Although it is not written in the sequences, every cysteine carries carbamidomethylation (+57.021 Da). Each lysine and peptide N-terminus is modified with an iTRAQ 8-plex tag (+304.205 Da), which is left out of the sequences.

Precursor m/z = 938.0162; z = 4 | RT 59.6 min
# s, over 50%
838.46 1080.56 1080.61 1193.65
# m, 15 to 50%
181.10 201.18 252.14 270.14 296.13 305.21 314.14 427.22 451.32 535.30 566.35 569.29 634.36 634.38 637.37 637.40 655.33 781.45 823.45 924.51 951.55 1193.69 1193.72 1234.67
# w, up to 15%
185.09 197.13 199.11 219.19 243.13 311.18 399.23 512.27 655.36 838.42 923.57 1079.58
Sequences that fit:
  TEVFGLEIPTAIEGVPSEILDPVNTWADK	fairly confident
Formula: C157[13C]14H270N38[15N]2O53
Precursor mass error: +7.6 ppm
Share of listed intensity explained: 67%
Order taken from the database: T1-E2, P9-D21, P22-N24
What each peak is: 181.10 is internal-PT-H2O | 185.09 is internal-PS | 197.13 is internal-VP | 199.11 is internal-PT | 243.13 is internal-LE | 252.14 is internal-PTA-H2O | 270.14 is internal-PTA | 305.21 is intact tag | 314.14 is internal-PSE | 451.32 is y(1) | 512.27 is internal-PTAIE | 535.30 is b(2) | 566.35 is y(2) | 569.29 is internal-PTAIEG | 634.38 is b(3) | 637.37 is y(3) | 655.33 is internal-PSEILD | 781.45 is b(4) | 823.45 is y(4) | 838.46 is b(5) | 924.51 is y(5) | 951.55 is b(6) | 1080.61 is b(7) | 1193.69 is b(8) | 1234.67 is y(8)

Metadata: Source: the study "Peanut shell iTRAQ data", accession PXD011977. Sample origin: Arachis hypogaea. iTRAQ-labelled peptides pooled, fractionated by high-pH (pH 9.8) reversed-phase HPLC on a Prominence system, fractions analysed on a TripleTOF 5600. Recorded for this sample: run type: fraction series; material: shell; extract: high-pH reversed-phase peptide fraction; itraq channels: mixed treatment conditions. Protease used: trypsin. The mass spectrometer used for acquisition was TripleTOF 5600.